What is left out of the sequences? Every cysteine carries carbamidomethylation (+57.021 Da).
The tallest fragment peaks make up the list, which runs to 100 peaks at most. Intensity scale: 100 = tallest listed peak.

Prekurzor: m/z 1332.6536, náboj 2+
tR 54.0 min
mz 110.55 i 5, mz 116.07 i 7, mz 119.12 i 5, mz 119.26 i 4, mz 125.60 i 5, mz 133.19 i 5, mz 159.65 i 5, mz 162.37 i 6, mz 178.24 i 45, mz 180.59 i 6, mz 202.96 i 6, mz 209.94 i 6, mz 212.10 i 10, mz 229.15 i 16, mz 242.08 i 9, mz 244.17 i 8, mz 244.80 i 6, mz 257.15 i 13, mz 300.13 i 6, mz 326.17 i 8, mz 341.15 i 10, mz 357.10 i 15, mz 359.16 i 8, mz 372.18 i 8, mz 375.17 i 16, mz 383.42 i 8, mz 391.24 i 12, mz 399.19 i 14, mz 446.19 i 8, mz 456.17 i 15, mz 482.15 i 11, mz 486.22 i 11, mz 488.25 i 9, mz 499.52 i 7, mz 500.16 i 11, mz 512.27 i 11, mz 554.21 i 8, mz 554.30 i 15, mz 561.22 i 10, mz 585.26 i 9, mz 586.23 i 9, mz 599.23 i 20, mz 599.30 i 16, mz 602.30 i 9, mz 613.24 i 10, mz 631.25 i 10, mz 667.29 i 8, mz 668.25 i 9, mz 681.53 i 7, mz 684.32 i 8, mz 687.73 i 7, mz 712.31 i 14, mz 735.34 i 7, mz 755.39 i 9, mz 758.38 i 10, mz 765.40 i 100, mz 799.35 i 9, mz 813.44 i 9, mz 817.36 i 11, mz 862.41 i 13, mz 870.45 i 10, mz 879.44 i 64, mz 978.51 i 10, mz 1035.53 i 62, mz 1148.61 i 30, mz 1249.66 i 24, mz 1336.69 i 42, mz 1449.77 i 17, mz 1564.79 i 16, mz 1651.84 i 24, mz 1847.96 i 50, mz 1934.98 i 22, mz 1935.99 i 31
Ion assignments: 391.24 y3+, 554.30 y4+, 765.40 y6+, 879.44 y7+, 978.51 y8+, 1035.53 y9+, 1148.61 y10+, 1249.66 y11+, 1336.69 y12+, 1449.77 y13+, 1564.79 y14+, 1651.84 y15+, 1847.96 y17+, 1934.98 y18+, 257.15 b2+, 372.18 b3+, 631.25 b6+, 817.36 b8+, 862.41 y7-NH3+, 613.24 b6-H2O+, 712.31 b7-H2O+, 799.35 b8-H2O+, 229.15 a2+, 212.10 int. NP, 359.16 int. DGSV, 375.17 int. PNY, 399.19 int. PVSD, 488.25 int. PNYL, 512.27 int. PVSDI, 599.30 int. PVSDIS, 1935.99 y18+ isotope
Suggested sequence: IE[Methyl]DDGSVSPVSDISTLGVNPNYLMK (confidence 85%)
Elemental formula: C115H186N28O42S
Calculated monoisotopic mass: 2663.3000 Da
Cleavages seen: 17 of 24
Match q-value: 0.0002

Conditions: The sample was sourced from Prevotella intermedia ATCC 25611 = DSM 20706. Recorded for this sample: strain: ATCC 25611; medium: brain-heart infusion and tryptic soy broth with hemin, vitamin K and cysteine; time: 24 h growth. Digestion enzyme: trypsin. Instrument = Orbitrap Fusion Lumos; fragmentation = HCD.